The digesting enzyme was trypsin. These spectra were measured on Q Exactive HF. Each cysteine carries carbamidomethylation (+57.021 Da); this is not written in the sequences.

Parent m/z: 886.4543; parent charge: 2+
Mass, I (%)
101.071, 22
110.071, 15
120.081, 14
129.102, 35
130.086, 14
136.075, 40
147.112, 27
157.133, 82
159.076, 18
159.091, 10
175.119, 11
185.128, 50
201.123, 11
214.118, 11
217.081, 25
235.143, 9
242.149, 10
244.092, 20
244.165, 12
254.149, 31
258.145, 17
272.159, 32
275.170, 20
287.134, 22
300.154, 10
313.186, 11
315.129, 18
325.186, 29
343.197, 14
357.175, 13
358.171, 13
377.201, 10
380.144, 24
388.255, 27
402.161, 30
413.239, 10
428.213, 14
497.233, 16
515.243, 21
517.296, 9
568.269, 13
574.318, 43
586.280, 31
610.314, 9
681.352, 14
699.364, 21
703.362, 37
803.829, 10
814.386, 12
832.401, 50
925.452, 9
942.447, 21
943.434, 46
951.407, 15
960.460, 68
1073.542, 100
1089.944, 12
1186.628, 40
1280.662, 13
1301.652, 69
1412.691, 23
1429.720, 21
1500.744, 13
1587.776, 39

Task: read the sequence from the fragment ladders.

Precursor m/z 886.4543, charge 2+, neutral mass 1770.894 Da.

The y series is read from the C-terminus and starts from water plus a proton (19.018):
y1 147.112: +128.094 = K
y2 275.170: +128.058 = Q
y3 388.255: +113.085 = L/I
y4 517.296: +129.041 = E
y5 574.318: +57.022 = G
y6 703.362: +129.044 = E
y7 832.401: +129.039 = E
y8 960.460: +128.059 = Q
y9 1073.542: +113.082 = L/I
y10 1186.628: +113.086 = L/I
y11 1301.652: +115.024 = D
y12 1429.720: +128.068 = Q
y13 1500.744: +71.024 = A
y14 1587.776: +87.032 = S
Going from the last y ion to the whole peptide (MH+): 184.13 = tentatively A + L/I, order unknown

b series (read from the N-terminus; start 1.007, a proton):
b2 185.128: +184.121 = tentatively A + L/I, order unknown
b3 272.159: +87.031 = S
b4 343.197: +71.038 = A
b6 586.280: +243.083 = tentatively D + Q, or E + N, or G + W, order unknown
b7 699.364: +113.084 = L/I

From these steps alone: [gap 184.121]SAQDLLQEEGELQK. Read L as L or I.

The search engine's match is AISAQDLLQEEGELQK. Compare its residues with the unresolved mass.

184.121 Da is AI, whose residues add up to 184.121.
Peptide mass: 1770.900 Da (calculated).

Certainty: 99%
Fragment assignments: y9 1073.542, a2 157.133, y11 1301.652, y8 960.460, b2 185.128, y7 832.401, y8-NH3 943.434, y5 574.318, y10 1186.628, y14 1587.776, y6 703.362, y1-H2O 129.102, b3 272.159, b3-H2O 254.149, b6 586.280, int. SAQD 402.161, b4-H2O 325.186, y1 147.112, y3 388.255, y12-NH3 1412.691, int. SAQ 287.134, immonium Q 101.071, y8-H2O 942.447, b7 699.364, y12 1429.720, int. QD 244.092, y2 275.170, int. SA 159.076, int. AQD 315.129, y2-NH3 258.145, y1-NH3 130.086, int. AQDL 428.213, b7-H2O 681.352, b4 343.197, b6-H2O 568.269, int. QDL 357.175, y13 1500.744, y7-H2O 814.386, a3 244.165, int. IS 201.123, int. LQ 242.149, int. GEL 300.154, y4 517.296